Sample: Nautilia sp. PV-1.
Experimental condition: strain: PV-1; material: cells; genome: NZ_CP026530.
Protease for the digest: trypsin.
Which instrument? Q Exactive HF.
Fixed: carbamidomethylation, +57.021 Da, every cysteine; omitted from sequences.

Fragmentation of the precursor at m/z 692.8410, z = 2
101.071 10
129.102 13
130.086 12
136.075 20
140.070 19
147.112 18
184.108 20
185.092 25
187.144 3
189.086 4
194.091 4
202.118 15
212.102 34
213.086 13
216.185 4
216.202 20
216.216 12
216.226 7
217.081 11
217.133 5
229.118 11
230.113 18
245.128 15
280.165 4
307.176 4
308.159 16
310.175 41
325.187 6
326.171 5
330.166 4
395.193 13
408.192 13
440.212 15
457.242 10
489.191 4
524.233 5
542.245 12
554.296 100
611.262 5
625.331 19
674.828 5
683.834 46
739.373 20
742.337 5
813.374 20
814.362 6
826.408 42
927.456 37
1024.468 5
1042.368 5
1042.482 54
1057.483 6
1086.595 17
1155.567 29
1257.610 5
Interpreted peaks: 147.112 y1 | 310.175 y2 | 457.242 y3 | 554.296 y4 | 625.331 y5 | 739.373 y6 | 826.408 y7 | 927.456 y8 | 1042.482 y9 | 1155.567 y10 | 230.113 b2 | 129.102 y1-H2O | 130.086 y1-NH3 | 1024.468 y9-H2O | 212.102 b2-H2O | 213.086 b2-NH3 | 325.187 b3-H2O | 326.171 b3-NH3 | 440.212 b4-H2O | 542.245 b5-NH3 | 742.337 b7-H2O | 813.374 b8-H2O | 814.362 b8-NH3 | 1057.483 b10-H2O | 101.071 a1 | 202.118 a2 | 683.834 prec-H2O(2+) | 189.086 TS internal | 217.081 DT internal | 217.133 PF-CO internal | 229.118 LD internal | 245.128 PF internal | 330.166 TLD internal | 408.192 PFY internal | 136.075 Imm-Y
ID: QTLDTSNAPFYK
Probability: 99%
Alternative assignments: none in contention
Modified residues: none
Theoretical neutral mass: 1383.6670 Da
Explained intensity: 78%
Backbone bonds with an ion: 10 of 11
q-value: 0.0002
Order not fixed by the main ion series: Q1-T2